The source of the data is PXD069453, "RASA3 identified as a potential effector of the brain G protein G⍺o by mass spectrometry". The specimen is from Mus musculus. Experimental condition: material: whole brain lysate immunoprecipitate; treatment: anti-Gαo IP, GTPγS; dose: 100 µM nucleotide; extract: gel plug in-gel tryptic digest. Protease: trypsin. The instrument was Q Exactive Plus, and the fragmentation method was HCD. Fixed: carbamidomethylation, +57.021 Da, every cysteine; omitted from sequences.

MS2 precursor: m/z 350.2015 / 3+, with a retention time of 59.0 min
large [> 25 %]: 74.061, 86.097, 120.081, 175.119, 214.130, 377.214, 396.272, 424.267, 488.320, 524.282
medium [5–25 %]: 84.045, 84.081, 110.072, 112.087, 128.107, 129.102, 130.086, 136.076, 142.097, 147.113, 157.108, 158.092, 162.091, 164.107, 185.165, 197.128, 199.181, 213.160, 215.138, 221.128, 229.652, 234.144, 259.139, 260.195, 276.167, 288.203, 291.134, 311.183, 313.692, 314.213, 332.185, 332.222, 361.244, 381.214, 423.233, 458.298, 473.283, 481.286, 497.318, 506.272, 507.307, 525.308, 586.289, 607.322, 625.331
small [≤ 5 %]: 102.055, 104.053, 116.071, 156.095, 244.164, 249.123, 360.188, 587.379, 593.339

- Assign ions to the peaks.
    175.119 y1 +R
  276.167 y2 +T
  377.214 y3 +T
  524.282 y4 +F
  625.331 y5 +T
  214.130 b2 +RG
  311.183 b3 +P
  156.095 b3(2+)
  424.267 b4 +L
  157.108 y1-H2O
  158.092 y1-NH3
  259.139 y2-NH3
  360.188 y3-NH3
  506.272 y4-H2O
  607.322 y5-H2O
  507.307 b5-H2O
  396.272 a4
  197.128 internal LT-H2O
  215.138 internal LT
  221.128 internal TF-CO
  249.123 internal TF
  74.061 imm T
  86.097 imm L/I
  112.087 imm R-NH3
  120.081 imm F

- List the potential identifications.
  RGPLTFTTR
Certainty: high, 99%

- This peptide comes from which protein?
  Myosin-14 (Myh14, Q6URW6), residues 1951 to 1959.